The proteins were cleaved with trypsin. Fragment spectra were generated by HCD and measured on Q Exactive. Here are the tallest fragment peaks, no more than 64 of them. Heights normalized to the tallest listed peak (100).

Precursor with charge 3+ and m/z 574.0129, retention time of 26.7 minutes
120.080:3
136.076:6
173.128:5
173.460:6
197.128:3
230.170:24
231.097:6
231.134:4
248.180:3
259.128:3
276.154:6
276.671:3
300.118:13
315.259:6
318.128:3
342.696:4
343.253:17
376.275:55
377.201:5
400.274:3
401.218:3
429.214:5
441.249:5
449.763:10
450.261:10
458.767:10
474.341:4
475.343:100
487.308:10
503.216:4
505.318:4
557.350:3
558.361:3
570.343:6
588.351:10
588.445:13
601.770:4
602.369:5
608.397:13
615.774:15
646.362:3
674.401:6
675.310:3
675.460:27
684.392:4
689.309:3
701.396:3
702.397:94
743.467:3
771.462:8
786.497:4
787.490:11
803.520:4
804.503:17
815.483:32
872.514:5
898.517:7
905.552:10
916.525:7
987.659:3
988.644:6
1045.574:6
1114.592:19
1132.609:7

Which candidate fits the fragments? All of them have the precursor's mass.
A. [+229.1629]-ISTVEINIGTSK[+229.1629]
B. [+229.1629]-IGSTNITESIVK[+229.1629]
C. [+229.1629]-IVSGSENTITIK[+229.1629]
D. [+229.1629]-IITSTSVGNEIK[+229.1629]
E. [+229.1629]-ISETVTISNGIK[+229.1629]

B
The b and y ion matches total 3 for A, 14 for B, 2 for C, 2 for D and 2 for E.

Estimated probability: 99%
Fragment annotation: 230.170 -> cleaved tag | 231.097 -> int(TE) | 300.118 -> int(TES-H2O) | 315.259 -> a1+ | 318.128 -> int(TES) | 343.253 -> b1+ | 376.275 -> y1+ | 400.274 -> b2+ | 475.343 -> y2+ | 487.308 -> b3+ | 570.343 -> b4-H2O+ | 588.351 -> b4+ | 674.401 -> a5+ | 675.460 -> y4+ | 684.392 -> b5-H2O+ | 702.397 -> b5+ | 786.497 -> y5-H2O+ | 787.490 -> a6+ | 804.503 -> y5+ | 815.483 -> b6+ | 898.517 -> b7-H2O+ | 905.552 -> y6+ | 916.525 -> b7+ | 1045.574 -> b8+ | 1114.592 -> b9-H2O+ | 1132.609 -> b9+